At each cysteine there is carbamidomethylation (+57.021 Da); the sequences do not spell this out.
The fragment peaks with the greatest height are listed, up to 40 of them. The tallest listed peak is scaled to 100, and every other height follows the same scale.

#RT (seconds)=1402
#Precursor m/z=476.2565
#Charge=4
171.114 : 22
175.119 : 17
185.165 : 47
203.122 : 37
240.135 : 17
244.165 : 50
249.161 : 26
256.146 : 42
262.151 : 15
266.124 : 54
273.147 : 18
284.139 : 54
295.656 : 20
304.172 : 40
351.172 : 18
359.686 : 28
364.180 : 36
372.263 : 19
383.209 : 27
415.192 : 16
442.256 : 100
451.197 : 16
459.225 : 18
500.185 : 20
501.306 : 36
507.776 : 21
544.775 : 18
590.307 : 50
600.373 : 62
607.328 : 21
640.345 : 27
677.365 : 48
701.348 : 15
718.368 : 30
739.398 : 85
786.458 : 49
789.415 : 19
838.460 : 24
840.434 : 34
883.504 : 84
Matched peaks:
244.165	y2 +PK
372.263	y3 +K
501.306	y4 +E
600.373	y5 +V
786.458	y6 +W
883.504	y7 +P
442.256	y7 2+
507.776	y8 2+ +M
266.124	b3 +AGH
590.307	b6 +PLN
295.656	b6 2+
718.368	b7 +Q
359.686	b7 2+
789.415	b8 +A
701.348	b13 2+
351.172	b7-NH3 2+
171.114	internal AV
256.146	internal PW-CO
284.139	internal PW
383.209	internal PWV
640.345	internal PWVEK
Putative peptide: AGHPLNQAVMPWVEKPK
Est. probability: 99%
Not ruled out: none in contention
Modified residues: none
Molecular formula: C87H136N24O22S
Monoisotopic mass: 1900.9982 Da
Precursor mass error: -0.7 ppm
Protein match: Polyserase-2-like (LOC123393969, A0A8U0SJC7)
Position in protein: 485-501
Measured neutral mass: 1900.997 Da

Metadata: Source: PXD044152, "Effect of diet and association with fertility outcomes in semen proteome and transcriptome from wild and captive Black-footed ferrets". The sample was prepared from Mustela nigripes. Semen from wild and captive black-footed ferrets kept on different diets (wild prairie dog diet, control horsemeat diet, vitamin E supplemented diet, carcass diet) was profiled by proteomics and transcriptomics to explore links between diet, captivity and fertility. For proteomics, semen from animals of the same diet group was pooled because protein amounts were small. Sample conditions: material: semen (pooled by diet group); method: C18 nanoLC 60 min, Orbitrap Exploris 480, data-dependent acquisition. The proteins had been digested by trypsin.